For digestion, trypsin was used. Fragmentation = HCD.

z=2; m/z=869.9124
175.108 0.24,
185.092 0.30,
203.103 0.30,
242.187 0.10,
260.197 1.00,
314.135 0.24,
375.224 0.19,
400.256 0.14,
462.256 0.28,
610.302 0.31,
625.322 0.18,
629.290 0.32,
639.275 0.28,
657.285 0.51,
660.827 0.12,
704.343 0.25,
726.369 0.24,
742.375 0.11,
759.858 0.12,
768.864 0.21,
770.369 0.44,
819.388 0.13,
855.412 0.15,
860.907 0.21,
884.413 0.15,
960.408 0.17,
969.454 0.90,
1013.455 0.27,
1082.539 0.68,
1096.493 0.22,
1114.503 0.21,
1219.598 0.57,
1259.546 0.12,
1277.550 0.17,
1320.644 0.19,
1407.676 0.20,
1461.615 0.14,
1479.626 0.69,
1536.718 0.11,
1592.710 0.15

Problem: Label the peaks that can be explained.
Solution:
260.197 y2+ +LK
375.224 y3+ +D
462.256 y4+ +S
625.322 y5+ +Y
726.369 y6+ +T
855.412 y7+ +E
969.454 y8+ +N
1082.539 y9+ +I
1219.598 y10+ +H
610.302 y10++
1320.644 y11+ +T
660.827 y11++
1407.676 y12+ +S
704.343 y12++
1536.718 y13+ +E
768.864 y13++
819.388 y14++ +T
203.103 b2+ +TT
657.285 b6+
770.369 b7+ +I
884.413 b8+ +N
1013.455 b9+ +E
1114.503 b10+ +T
1479.626 b13+ +YSD
1592.710 b14+ +L
242.187 y2-H2O+
759.858 y13-H2O++
185.092 b2-H2O+
314.135 b3-H2O+
1096.493 b10-H2O+
1259.546 b11-H2O+
1461.615 b13-H2O+
175.108 a2+
629.290 a6+
742.375 a7+
860.907 prec-H2O++

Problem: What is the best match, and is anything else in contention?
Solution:
#1 TTESTHINETYSDLK, probability 99%

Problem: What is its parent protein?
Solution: Tudor domain-containing 6 (tdrd6, F1R237), residues 449 to 463; the same sequence is also encoded elsewhere (other genes: 1).